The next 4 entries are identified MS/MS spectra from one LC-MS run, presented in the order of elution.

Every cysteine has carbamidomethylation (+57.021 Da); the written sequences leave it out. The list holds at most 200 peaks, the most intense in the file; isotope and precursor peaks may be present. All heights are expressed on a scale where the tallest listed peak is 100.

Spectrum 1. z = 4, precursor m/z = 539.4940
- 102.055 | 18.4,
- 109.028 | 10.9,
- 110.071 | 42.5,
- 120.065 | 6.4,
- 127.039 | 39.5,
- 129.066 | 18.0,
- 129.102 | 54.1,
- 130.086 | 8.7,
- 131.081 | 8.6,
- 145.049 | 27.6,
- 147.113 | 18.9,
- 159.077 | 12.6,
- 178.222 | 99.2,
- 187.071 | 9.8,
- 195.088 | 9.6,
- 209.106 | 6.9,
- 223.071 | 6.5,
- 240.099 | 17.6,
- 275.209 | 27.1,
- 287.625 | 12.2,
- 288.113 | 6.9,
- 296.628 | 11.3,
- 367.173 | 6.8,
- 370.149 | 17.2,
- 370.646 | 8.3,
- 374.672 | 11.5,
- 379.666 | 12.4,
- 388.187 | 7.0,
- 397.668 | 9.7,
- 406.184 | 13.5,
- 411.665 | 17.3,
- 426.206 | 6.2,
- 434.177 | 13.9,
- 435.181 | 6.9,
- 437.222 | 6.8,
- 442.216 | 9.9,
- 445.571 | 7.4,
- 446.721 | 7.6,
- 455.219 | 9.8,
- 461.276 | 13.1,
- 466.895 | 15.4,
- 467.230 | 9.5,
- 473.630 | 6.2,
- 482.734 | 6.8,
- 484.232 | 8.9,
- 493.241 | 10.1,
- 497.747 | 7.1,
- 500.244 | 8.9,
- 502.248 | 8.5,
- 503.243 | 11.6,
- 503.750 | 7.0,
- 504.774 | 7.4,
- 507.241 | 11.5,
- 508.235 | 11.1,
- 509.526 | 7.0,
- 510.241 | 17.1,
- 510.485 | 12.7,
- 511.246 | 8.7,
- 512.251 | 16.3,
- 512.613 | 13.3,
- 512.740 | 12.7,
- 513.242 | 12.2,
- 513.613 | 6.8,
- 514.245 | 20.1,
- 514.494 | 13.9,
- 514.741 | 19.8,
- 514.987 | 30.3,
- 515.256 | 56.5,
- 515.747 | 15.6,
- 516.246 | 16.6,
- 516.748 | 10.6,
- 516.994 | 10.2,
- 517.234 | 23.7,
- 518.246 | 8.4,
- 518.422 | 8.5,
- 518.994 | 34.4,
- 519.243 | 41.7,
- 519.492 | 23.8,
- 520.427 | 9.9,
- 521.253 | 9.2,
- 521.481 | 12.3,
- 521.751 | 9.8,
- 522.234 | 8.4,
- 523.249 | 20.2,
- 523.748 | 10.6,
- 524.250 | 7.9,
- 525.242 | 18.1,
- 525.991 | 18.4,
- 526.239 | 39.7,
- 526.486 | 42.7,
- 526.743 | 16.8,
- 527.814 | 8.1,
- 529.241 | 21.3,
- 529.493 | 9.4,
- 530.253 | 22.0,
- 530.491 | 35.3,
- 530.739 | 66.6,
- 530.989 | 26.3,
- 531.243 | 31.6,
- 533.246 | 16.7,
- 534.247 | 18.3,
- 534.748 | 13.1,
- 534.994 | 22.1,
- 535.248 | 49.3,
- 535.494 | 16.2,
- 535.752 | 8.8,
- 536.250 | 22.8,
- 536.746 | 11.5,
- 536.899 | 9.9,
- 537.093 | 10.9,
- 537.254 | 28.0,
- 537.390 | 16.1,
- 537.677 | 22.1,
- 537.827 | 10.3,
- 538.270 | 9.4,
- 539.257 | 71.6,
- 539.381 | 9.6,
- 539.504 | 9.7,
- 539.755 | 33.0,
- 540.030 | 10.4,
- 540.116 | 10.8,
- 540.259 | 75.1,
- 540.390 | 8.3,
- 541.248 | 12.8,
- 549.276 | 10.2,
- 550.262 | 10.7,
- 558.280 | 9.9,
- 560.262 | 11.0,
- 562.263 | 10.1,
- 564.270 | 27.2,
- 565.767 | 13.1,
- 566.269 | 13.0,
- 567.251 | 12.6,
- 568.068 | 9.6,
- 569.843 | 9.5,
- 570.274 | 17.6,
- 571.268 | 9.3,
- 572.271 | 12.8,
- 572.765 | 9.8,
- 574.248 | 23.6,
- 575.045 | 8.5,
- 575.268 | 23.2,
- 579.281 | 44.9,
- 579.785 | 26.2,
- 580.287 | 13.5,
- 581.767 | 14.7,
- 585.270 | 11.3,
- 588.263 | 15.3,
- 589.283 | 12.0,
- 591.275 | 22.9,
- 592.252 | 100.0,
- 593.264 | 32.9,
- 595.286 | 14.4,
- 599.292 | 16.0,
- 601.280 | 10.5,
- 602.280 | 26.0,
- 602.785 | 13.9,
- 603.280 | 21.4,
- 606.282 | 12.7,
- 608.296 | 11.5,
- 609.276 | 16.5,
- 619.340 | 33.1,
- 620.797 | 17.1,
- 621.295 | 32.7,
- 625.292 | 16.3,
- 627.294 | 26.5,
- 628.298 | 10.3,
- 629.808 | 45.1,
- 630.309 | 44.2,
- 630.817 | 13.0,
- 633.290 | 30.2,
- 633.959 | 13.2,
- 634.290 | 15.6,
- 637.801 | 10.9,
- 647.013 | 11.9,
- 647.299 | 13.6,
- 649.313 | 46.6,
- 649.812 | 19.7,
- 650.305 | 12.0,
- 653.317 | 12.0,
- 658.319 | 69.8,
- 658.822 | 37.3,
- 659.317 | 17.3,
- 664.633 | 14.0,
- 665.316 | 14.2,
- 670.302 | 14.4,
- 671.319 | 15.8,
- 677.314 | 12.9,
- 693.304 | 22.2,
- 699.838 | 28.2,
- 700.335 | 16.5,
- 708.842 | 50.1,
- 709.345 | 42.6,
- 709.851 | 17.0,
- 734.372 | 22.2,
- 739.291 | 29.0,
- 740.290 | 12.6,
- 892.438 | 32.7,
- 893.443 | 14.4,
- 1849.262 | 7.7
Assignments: 592.252 -> b6, 658.319 -> y14(2+), 515.256 -> y10(2+), 129.102 -> y1-18, 708.842 -> y15(2+), 535.248 -> prec-17(4+), 649.313 -> y14-18(2+), 629.808 -> y13(2+), 579.281 -> y12(2+), 630.309 -> y13(2+) M+1, 709.345 -> y15(2+) M+1, 110.071 -> immonium H, 658.822 -> y14(2+) M+1, 619.340 -> y6, 621.295 -> y13-17(2+), 892.438 -> y9, 739.291 -> b7, 699.838 -> y15-18(2+), 275.209 -> y2, 579.785 -> y12(2+) M+1, 574.248 -> b6-18, 734.372 -> y7, 534.994 -> prec-18(4+), 649.812 -> y14-18(2+) M+1, 147.113 -> y1, 102.055 -> immonium E, 240.099 -> b2, 570.274 -> y12-18(2+), 659.317 -> y14(2+) M+2, 411.665 -> b8-18(2+), 370.149 -> b7(2+), 620.797 -> y13-18(2+), 709.851 -> y15(2+) M+2, 700.335 -> y15-18(2+) M+1, 893.443 -> y9 M+1, 434.177 -> b4, 406.184 -> a4, 580.287 -> y12(2+) M+2, 461.276 -> y4, 740.290 -> b7 M+1, 287.625 -> b6-18(2+), 296.628 -> b6(2+), 130.086 -> y1-17, 446.721 -> y9(2+), 435.181 -> b4 M+1, 288.113 -> b6-17(2+), 367.173 -> TGAH internal, 223.071 -> b2-17
Ranked matches:
* (pyro)-QQGHTGM(ox)TGTGAHGTDGTGEKK - 0.99

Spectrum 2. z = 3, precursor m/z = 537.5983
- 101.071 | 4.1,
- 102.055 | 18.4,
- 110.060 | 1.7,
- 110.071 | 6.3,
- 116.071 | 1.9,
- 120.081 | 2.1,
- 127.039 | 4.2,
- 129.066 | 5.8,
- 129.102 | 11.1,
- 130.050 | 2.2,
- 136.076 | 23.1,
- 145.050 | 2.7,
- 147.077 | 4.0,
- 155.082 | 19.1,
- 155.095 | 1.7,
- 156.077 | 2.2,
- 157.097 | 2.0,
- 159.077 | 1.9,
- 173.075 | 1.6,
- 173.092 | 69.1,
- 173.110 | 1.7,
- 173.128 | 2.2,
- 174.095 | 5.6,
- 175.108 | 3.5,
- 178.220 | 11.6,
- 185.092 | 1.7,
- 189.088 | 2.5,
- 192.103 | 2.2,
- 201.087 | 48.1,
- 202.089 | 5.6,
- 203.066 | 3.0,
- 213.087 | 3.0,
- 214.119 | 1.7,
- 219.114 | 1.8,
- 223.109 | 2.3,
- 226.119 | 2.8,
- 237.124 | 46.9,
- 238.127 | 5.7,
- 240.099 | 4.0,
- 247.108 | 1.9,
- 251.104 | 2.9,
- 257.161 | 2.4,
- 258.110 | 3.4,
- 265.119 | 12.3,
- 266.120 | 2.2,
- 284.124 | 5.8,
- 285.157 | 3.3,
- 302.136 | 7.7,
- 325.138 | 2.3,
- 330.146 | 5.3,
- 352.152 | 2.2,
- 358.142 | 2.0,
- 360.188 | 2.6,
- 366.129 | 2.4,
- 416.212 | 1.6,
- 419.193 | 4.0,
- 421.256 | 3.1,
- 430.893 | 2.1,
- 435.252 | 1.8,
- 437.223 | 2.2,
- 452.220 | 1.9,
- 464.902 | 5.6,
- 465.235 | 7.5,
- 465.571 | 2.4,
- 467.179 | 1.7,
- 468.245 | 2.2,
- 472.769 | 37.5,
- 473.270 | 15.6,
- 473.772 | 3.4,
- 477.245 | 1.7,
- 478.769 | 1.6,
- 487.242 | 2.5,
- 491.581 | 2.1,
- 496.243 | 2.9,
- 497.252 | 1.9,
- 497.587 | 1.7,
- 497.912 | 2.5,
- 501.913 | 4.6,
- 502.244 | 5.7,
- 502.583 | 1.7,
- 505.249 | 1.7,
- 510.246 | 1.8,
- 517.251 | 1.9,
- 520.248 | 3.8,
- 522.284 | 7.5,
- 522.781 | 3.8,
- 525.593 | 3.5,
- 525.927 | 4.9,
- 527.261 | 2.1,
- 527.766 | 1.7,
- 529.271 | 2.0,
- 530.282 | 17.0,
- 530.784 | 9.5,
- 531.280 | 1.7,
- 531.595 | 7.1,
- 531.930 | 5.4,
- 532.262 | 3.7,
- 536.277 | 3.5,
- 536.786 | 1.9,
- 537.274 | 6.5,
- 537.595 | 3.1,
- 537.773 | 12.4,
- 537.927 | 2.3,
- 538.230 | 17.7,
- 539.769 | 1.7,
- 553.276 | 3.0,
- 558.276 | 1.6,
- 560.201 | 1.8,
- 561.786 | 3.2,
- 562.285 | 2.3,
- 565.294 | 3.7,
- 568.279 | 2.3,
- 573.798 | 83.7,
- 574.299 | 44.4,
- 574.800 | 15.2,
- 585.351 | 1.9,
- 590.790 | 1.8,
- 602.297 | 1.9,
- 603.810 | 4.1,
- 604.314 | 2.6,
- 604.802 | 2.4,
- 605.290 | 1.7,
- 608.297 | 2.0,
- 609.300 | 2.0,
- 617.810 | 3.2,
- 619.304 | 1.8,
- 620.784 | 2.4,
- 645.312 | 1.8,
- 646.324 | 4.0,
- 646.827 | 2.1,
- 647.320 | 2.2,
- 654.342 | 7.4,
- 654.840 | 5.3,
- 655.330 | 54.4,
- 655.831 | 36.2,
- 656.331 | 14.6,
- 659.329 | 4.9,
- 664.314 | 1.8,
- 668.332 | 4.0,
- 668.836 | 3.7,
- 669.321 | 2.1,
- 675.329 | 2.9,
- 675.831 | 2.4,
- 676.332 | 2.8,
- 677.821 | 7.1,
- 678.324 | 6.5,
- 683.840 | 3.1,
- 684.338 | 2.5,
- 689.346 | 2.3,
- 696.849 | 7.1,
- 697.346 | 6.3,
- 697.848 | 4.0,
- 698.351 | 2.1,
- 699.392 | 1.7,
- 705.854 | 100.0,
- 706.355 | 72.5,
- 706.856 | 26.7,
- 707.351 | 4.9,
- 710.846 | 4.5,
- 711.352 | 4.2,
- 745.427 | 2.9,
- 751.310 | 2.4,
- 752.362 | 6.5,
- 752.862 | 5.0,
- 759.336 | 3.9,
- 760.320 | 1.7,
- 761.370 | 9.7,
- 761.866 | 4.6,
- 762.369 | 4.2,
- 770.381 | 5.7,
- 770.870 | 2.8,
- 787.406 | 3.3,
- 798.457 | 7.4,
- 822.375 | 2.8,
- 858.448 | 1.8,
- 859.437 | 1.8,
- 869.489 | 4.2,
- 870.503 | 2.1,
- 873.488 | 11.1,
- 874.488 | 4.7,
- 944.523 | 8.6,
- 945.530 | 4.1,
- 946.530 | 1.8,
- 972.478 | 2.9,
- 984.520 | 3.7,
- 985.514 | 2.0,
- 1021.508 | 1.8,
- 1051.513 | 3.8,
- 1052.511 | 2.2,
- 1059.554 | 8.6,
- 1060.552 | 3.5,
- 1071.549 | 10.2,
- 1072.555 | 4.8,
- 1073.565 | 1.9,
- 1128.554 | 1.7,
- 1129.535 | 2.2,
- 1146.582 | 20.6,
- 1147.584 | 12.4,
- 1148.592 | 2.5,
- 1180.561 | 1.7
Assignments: 705.854 -> y15(2+), 573.798 -> y13(2+), 706.355 -> y15(2+) M+1, 173.092 -> a2, 655.330 -> y14(2+), 201.087 -> b2, 237.124 -> TY-28 internal, 574.299 -> y13(2+) M+1, 472.769 -> y11(2+), 655.831 -> y14(2+) M+1, 706.856 -> y15(2+) M+2, 136.076 -> immonium Y, 1146.582 -> y13, 102.055 -> immonium E, 530.282 -> y12(2+), 473.270 -> y11(2+) M+1, 574.800 -> y13(2+) M+2, 656.331 -> y14(2+) M+2, 1147.584 -> y13 M+1, 265.119 -> TY internal, 873.488 -> y10, 761.370 -> y16-18(2+), 530.784 -> y12(2+) M+1, 1059.554 -> y12, 944.523 -> y11, 302.136 -> b3, 798.457 -> y9-18, 531.595 -> prec-18(3+), 696.849 -> y15-18(2+), 697.346 -> y15-18(2+) M+1, 129.066 -> AG internal, 284.124 -> b3-18, 770.381 -> y16(2+), 238.127 -> TY-28 internal M+1, 202.089 -> b2 M+1, 174.095 -> a2 M+1, 531.930 -> prec-18(3+) M+1, 707.351 -> y15(2+) M+3, 874.488 -> y10 M+1, 761.866 -> y16-18(2+) M+1, 762.369 -> y16-18(2+) M+2, 101.071 -> AG-28 internal, 945.530 -> y11 M+1, 646.324 -> y14-18(2+), 697.848 -> y15-18(2+) M+2, 532.262 -> prec-18(3+) M+2, 175.108 -> y2, 1060.552 -> y12 M+1, 473.772 -> y11(2+) M+2, 285.157 -> AGGV internal, 537.595 -> prec(3+), 203.066 -> SD internal, 251.104 -> YS internal, 745.427 -> y8, 360.188 -> y5, 1148.592 -> y13 M+2, 257.161 -> KAG internal, 366.129 -> YSD internal, 223.109 -> YS-28 internal, 537.927 -> prec(3+) M+1, 266.120 -> TY internal M+1, 352.152 -> TYS internal, 437.223 -> y14(3+), 646.827 -> y14-18(2+) M+1, 698.351 -> y15-18(2+) M+3, 157.097 -> y2-18, 247.108 -> TY-18 internal, 946.530 -> y11 M+2, 214.119 -> y3-18, 467.179 -> TYSD internal
Ranked matches:
* AETYSDAGARTKAGGVG - 0.99

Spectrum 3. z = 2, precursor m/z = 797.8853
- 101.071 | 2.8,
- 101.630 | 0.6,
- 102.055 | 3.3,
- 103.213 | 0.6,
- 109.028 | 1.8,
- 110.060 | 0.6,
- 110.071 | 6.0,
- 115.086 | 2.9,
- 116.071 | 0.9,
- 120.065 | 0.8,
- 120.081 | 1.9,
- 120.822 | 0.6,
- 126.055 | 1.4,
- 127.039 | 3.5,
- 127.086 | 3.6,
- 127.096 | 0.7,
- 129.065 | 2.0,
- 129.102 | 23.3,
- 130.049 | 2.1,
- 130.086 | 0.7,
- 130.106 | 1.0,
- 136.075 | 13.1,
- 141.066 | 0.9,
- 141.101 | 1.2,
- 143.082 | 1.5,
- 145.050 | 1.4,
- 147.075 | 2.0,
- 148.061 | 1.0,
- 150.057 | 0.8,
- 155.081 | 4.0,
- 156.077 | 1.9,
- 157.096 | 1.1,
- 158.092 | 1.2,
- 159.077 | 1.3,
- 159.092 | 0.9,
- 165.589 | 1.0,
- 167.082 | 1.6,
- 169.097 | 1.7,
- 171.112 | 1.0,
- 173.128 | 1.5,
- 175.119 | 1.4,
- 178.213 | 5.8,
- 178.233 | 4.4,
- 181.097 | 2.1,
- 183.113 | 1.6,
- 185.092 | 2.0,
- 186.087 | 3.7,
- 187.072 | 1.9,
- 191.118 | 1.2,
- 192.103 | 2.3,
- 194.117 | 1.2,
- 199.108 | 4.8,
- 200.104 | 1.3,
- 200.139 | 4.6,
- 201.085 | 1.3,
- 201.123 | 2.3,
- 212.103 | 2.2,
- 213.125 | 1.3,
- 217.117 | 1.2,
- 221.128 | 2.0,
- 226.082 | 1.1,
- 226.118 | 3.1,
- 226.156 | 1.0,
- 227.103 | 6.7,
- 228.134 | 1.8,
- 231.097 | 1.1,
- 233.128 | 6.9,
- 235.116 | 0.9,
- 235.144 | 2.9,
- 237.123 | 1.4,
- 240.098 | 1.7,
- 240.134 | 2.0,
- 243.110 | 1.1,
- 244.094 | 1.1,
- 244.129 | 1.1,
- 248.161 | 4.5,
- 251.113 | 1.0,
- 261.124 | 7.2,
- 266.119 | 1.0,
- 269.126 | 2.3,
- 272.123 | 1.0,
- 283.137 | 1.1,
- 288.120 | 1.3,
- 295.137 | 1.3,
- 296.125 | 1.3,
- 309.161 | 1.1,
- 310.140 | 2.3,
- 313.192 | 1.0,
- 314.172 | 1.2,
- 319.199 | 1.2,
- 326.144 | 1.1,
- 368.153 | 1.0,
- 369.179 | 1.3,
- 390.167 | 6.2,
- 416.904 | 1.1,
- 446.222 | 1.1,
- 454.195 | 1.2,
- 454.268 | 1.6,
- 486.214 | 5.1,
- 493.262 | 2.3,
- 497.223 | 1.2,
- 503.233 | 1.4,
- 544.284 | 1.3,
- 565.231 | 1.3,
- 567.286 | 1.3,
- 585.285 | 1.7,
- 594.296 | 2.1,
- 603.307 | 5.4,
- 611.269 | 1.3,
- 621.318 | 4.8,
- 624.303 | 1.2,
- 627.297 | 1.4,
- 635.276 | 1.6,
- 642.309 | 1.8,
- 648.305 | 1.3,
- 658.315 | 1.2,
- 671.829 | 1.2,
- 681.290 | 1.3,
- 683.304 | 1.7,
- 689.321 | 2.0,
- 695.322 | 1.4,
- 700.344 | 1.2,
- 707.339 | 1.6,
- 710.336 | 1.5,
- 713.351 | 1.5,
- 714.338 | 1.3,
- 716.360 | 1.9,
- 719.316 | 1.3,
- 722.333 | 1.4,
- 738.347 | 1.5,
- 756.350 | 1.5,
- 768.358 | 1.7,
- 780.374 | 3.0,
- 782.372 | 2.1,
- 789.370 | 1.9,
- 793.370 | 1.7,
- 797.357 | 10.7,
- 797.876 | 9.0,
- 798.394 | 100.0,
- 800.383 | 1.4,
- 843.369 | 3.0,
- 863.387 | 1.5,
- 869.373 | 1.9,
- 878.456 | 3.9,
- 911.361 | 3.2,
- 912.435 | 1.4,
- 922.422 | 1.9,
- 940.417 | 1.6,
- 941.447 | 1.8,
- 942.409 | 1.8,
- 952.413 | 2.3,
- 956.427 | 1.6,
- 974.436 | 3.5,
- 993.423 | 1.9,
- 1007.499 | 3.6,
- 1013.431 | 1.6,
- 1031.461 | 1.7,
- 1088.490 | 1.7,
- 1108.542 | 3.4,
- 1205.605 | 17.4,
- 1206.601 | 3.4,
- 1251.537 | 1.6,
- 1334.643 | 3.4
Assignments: 1205.605 -> y13, 136.075 -> immonium Y, 261.124 -> b2, 233.128 -> a2, 390.167 -> b3, 603.307 -> y13(2+), 621.318 -> y7, 248.161 -> y2, 878.456 -> y10, 1007.499 -> y11, 974.436 -> b9, 1206.601 -> y13 M+1, 1108.542 -> y12, 1334.643 -> y14, 102.055 -> y1-18, 493.262 -> y5, 594.296 -> y13-18(2+), 716.360 -> y15(2+), 789.370 -> prec-17(2+), 585.285 -> PTEGSI internal, 1031.461 -> b10, 707.339 -> y15-18(2+), 956.427 -> b9-18, 738.347 -> b15(2+), 288.120 -> TEG internal, 611.269 -> PEPTEG internal, 319.199 -> y3, 243.110 -> b2-18, 120.065 -> y1
Ranked matches:
* YPEPTEGSIGASSAKT - 0.99

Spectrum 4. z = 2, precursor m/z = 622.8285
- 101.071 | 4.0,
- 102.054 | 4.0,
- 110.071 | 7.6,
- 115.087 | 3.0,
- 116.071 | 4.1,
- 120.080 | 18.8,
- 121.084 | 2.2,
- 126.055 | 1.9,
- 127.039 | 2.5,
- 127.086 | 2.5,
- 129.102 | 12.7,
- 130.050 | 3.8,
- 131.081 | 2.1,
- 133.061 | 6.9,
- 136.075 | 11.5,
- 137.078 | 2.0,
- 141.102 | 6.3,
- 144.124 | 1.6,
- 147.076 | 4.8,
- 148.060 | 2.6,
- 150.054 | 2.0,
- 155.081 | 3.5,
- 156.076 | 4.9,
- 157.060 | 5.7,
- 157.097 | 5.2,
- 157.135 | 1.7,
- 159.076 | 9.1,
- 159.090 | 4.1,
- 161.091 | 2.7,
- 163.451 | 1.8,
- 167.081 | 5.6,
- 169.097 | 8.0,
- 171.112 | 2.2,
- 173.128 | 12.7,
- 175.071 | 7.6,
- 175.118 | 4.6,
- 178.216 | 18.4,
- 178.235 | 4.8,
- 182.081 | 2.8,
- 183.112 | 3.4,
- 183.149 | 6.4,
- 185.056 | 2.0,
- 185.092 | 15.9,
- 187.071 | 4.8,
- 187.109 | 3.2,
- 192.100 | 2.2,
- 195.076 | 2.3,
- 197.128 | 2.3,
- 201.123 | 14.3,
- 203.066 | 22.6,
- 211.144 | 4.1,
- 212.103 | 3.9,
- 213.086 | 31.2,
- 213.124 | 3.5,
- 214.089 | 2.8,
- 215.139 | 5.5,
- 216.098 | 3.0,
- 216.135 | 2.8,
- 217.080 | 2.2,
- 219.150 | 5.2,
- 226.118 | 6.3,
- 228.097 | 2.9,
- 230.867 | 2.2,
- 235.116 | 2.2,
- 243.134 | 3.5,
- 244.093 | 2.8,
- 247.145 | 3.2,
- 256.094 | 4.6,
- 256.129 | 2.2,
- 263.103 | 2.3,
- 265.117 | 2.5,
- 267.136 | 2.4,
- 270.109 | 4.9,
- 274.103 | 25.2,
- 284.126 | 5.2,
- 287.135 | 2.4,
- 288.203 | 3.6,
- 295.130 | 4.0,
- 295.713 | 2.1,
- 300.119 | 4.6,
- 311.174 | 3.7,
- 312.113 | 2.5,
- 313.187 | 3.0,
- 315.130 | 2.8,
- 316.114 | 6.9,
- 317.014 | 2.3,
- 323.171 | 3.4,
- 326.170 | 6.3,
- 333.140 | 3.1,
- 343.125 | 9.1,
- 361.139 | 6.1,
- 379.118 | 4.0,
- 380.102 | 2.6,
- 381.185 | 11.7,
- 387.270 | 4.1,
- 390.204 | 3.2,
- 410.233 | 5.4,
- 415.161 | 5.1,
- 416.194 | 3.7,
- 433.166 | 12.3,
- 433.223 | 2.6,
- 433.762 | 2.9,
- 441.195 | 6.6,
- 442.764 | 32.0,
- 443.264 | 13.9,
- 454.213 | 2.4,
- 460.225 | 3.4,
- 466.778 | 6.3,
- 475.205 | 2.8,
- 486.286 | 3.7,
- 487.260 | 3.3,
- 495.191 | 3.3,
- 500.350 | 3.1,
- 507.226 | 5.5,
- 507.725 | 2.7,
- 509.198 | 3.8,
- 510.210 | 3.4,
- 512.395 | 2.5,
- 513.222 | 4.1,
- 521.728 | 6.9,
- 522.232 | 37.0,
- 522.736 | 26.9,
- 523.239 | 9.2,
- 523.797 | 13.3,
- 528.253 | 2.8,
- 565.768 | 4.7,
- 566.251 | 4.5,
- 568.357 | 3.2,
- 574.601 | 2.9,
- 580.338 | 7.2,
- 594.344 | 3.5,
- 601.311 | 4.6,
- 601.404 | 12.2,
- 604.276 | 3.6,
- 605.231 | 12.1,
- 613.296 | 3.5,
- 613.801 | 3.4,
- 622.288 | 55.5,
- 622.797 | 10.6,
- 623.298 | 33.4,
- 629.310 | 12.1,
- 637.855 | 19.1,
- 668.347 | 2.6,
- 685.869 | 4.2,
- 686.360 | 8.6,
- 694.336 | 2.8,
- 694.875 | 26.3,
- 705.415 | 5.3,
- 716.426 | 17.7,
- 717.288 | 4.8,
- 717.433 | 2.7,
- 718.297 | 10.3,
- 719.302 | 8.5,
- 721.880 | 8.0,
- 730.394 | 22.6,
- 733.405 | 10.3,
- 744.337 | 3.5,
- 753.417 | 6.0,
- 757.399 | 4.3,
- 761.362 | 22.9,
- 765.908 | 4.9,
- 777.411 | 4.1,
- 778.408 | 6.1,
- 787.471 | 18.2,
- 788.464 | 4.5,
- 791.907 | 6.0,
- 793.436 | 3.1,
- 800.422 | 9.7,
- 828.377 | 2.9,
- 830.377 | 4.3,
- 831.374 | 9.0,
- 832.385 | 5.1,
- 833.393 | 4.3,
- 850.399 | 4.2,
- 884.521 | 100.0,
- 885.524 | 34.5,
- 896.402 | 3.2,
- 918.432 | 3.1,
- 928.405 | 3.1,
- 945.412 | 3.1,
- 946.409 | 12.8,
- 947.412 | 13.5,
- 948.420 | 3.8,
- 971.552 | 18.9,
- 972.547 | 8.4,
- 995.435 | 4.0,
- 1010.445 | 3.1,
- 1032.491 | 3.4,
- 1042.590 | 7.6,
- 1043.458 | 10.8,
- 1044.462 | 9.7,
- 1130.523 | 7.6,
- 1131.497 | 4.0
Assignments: 884.521 -> y8, 885.524 -> y8 M+1, 442.764 -> y8(2+), 274.103 -> b3, 203.066 -> b2, 971.552 -> y9, 787.471 -> y7, 716.426 -> y6, 443.264 -> y8(2+) M+1, 601.404 -> y5, 343.125 -> b4-18, 972.547 -> y9 M+1, 175.071 -> a2, 1042.590 -> y10, 361.139 -> b4, 284.126 -> PAD internal, 175.118 -> y1, 256.094 -> b3-18, 387.270 -> y3, 486.286 -> y9(2+), 288.203 -> y2, 500.350 -> y4, 333.140 -> a4, 433.762 -> y8-18(2+), 717.433 -> y6 M+1, 256.129 -> ASP internal, 185.056 -> b2-18
Ranked matches:
* SDASPADTLVLR - 0.99

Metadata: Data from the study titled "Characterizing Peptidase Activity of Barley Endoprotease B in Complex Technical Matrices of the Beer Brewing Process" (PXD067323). The study covers Hordeum vulgare subsp. vulgare and Komagataella phaffii. Was there a digestion step? No, the peptides were measured without protease treatment. Acquisition: HCD on Orbitrap Fusion Lumos.